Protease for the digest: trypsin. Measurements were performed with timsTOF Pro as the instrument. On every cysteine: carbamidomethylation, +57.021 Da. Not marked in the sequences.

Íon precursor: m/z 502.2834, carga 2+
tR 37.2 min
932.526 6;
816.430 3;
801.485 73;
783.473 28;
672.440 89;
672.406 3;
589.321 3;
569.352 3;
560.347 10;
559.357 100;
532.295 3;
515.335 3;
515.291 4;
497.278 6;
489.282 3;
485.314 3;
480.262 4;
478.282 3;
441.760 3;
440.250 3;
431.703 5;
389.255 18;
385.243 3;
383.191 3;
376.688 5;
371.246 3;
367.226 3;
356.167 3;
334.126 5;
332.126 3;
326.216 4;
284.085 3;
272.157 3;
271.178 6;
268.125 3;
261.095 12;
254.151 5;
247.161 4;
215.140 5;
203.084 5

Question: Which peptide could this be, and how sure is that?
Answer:
  AMELGLTIR - 99%

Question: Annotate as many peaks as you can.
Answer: [(203.08, "b2"), (215.14, "LT internal"), (271.18, "y2-NH3"), (332.13, "b3"), (371.25, "y3-H2O"), (385.24, "LGLT internal"), (389.26, "y3"), (485.31, "y4-NH3"), (559.36, "y5"), (672.44, "y6"), (783.47, "y7-H2O"), (801.49, "y7"), (932.53, "y8")]

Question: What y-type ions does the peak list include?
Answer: y3, y5, y6, y7 and y8.

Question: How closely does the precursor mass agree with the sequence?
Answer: The deviation from the calculated m/z of 502.2839 is -1.0 ppm.

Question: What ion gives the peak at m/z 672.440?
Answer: m/z 672.440 is y6: the last 6 residues (LGLTIR), charge 1+.